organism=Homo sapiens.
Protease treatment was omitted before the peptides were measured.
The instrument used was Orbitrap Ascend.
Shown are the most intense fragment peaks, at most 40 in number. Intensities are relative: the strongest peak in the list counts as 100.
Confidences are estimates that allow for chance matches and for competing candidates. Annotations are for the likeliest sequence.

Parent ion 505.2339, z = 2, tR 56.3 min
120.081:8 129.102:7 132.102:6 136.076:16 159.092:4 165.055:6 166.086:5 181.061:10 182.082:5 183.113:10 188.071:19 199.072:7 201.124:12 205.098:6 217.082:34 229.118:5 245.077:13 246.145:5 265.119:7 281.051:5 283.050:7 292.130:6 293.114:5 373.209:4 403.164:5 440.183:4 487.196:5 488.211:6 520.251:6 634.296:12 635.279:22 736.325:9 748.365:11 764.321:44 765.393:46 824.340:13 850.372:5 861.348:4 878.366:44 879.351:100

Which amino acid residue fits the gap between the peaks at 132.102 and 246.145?
The distance between the peaks is 114.043, which fits the residue mass of asparagine (N), 114.043.

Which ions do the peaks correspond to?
[(132.10, "y1"), (246.15, "y2"), (765.39, "y6"), (245.08, "b2"), (488.21, "b4"), (635.28, "b5"), (764.32, "b6"), (878.37, "b7"), (229.12, "y2-17"), (748.37, "y6-17"), (217.08, "a2"), (736.33, "a6"), (850.37, "a7"), (520.25, "ESRF internal"), (120.08, "immonium F")]

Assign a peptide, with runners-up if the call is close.
DESRFENL (prob. 99%)